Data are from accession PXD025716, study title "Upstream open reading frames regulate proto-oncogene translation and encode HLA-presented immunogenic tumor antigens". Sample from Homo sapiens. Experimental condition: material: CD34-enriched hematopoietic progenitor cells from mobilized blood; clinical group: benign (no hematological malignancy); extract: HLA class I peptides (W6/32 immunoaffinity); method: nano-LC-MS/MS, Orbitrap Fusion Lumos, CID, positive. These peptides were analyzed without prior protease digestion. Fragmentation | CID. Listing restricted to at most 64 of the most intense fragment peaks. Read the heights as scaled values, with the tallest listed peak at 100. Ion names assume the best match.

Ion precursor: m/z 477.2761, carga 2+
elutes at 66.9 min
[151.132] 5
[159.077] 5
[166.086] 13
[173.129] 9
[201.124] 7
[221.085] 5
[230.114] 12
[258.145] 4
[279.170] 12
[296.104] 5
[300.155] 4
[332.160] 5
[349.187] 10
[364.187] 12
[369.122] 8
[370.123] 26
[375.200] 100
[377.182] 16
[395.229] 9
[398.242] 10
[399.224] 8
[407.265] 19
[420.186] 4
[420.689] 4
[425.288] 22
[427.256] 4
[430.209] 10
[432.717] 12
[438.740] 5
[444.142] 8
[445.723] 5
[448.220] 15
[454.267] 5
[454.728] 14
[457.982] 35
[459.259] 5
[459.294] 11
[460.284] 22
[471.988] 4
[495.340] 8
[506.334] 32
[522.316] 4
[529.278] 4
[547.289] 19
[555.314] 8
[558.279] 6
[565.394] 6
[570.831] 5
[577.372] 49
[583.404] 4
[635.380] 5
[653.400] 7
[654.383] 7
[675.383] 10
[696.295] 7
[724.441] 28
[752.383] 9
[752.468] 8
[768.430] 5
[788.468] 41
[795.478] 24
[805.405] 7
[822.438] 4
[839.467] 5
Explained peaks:
166.086	y1
279.170	y2
407.265	y3
506.334	y4
577.372	y5
724.441	y6
795.478	y7
398.242	y7^2
159.077	b2
230.114	b3
377.182	b4
448.220	b5
547.289	b6
675.383	b7
788.468	b8
430.209	b5-18
529.278	b6-18
349.187	a4
Best match: SAAFAVKLF (high)
Modified residues: none | Theoretical neutral mass: 952.5382 Da | Precursor mass error: -0.6 ppm | Protein match: eIF5-mimic protein 2 (BZW1, Q7L1Q6) | Protein positions: 182-190 | Taxon: Homo sapiens | Measured neutral mass: 952.538 Da | Order not shown by the fragments: S1-A2